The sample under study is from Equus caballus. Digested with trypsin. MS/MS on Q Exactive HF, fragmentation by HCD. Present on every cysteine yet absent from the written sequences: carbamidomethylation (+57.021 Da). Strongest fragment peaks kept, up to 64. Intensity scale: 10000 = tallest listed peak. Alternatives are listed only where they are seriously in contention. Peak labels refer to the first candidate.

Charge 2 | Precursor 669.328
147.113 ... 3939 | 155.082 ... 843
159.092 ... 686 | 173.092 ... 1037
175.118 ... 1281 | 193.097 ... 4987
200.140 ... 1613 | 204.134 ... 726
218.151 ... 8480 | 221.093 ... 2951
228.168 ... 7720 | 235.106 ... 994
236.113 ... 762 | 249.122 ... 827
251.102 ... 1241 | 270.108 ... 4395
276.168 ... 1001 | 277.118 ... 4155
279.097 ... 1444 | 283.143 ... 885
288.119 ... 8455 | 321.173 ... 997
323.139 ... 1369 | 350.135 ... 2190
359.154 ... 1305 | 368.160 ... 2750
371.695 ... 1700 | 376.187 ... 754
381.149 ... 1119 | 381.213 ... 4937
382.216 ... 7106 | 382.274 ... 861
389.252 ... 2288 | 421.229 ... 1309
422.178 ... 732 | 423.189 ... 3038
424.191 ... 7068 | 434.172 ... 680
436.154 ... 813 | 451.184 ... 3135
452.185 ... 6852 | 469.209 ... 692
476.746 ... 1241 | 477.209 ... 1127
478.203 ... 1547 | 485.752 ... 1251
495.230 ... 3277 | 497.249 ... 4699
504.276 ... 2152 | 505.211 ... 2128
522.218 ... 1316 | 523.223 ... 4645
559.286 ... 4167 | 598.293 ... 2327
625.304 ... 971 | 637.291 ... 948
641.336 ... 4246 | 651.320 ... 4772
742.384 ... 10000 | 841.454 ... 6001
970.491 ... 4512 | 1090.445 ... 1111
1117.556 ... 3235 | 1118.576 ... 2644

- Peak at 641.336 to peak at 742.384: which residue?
  They sit 101.048 apart, and that matches threonine (T) (residue mass 101.048).

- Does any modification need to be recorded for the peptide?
  None.

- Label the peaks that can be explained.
  y1+ = 175.118; a2+ = 193.097; b2+ = 221.093; y2+ = 276.168; y5++ = 321.173; b3+ = 368.160; y6++ = 371.695; internal-FEV = 376.187; y3+ = 389.252; y7++ = 421.229; y8-H2O++ = 476.746; y8++ = 485.752; y4+ = 504.276; y9++ = 559.286; y5+ = 641.336; y6+ = 742.384; y7+ = 841.454; y8+ = 970.491; y9+ = 1117.556

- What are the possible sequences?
  GYFEVTHDITR (99%)

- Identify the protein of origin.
  Catalase (CAT, P00432, Bos taurus), residues 83 to 93; it is shared, with other genes numbering 1.